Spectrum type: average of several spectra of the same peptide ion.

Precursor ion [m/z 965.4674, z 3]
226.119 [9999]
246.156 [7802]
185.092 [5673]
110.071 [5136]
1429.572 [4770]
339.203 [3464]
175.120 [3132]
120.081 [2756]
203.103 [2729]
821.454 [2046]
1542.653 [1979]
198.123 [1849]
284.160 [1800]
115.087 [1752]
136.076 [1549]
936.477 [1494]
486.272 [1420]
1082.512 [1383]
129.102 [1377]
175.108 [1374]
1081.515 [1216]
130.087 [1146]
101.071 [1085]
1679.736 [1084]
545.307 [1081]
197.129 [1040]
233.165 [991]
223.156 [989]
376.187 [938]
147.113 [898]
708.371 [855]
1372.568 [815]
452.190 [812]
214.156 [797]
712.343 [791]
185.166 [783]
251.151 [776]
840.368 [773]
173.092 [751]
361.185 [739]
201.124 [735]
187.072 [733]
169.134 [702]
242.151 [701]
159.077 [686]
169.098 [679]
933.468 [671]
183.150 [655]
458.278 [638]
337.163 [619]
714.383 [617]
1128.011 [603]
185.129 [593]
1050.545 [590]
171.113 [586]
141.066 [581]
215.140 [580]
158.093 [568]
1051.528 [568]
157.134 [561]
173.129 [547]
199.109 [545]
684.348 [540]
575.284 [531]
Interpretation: TTVPQIFIDAQHIGGC(hex)DDLYALDAR
Estimated confidence: 90%
Modifications: a hexose on C16 | Order not shown by the fragments: V3-I6, F7-D17, A21-L22
Fragment matches: 226.119: int(PQ); 246.156: y2; 185.092: b2-H2O; 110.071: immonium H; 339.203: int(PQI); 175.120: y1; 120.081: immonium F; 203.103: b2; 821.454: y7; 198.123: int(PQ-CO); 284.160: b3-H2O; 136.076: immonium Y; 936.477: y8; 486.272: int(PQIF); 175.108: a2; 101.071: immonium Q; 545.307: y5; 197.129: int(VP); 223.156: int(HI-CO); 376.187: int(FID); 708.371: y6; 452.190: int(DAQH); 214.156: int(QI-CO); 251.151: int(HI); 361.185: y3; 201.124: int(TV); 187.072: int(DA); 169.134: int(VP-CO); 242.151: int(QI); 159.077: int(DA-CO); 337.163: int(AQH); 714.383: int(PQIFID); 1128.011: y19++; 185.129: int(AL); 171.113: int(IG); 158.093: y1-NH3; 157.134: int(AL-CO); 173.129: int(TV-CO)

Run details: Organism: Escherichia coli. Dissociation method: HCD.